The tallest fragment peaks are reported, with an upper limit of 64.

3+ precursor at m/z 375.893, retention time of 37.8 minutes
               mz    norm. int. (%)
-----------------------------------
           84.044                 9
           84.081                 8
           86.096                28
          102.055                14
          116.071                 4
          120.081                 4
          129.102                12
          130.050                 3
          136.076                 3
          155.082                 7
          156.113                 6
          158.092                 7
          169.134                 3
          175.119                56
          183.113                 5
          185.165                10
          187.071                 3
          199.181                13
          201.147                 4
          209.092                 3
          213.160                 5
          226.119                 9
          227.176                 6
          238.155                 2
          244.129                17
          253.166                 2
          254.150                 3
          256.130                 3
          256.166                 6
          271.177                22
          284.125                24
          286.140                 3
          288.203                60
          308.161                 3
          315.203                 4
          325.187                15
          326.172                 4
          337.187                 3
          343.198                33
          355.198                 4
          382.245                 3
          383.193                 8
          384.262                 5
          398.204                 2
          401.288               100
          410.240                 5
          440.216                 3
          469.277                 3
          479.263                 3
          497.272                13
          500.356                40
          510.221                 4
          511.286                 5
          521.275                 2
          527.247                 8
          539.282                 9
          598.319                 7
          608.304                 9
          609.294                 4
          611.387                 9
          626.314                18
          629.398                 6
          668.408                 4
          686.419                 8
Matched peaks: 84.04: imm(E-H2O), 84.08: imm(K-NH3), 86.10: imm(L/I), 102.06: imm(E), 155.08: internal PG, 158.09: y_1-NH3, 175.12: y_1, 185.17: internal VI-CO, 187.07: internal GE, 199.18: internal II-CO, 201.15: y_3^2, 213.16: internal VI, 226.12: b_2-H2O, 227.18: internal II, 244.13: b_2, 254.15: internal VPG, 271.18: y_2-NH3, 284.13: internal PGE, 286.14: internal GEV, 288.20: y_2, 315.20: y_5^2, 325.19: b_3-H2O, 326.17: b_3-NH3, 343.20: b_3, 382.25: internal KVPG, 383.19: internal VPGE, 384.26: y_3-NH3, 401.29: y_3, 469.28: a_5, 479.26: b_5-H2O, 497.27: b_5, 500.36: y_4, 598.32: a_6, 608.30: b_6-H2O, 609.29: b_6-NH3, 611.39: y_5-H2O, 626.31: b_6, 629.40: y_5, 668.41: y_6-H2O, 686.42: y_6
Ranking:
  DKVPGEVIIR: near certain, 99%
Elemental formula: C50H88N14O15
Calculated monoisotopic mass: 1124.6554 Da
Observed mass: 1124.657 Da
Order not fixed by the main ion series: D1-K2

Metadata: The material is from Toxoplasma gondii ME49. Conditions of this sample: strain: ME49; extract: in-gel tryptic digest. Digest: trypsin. MS used: Orbitrap Eclipse.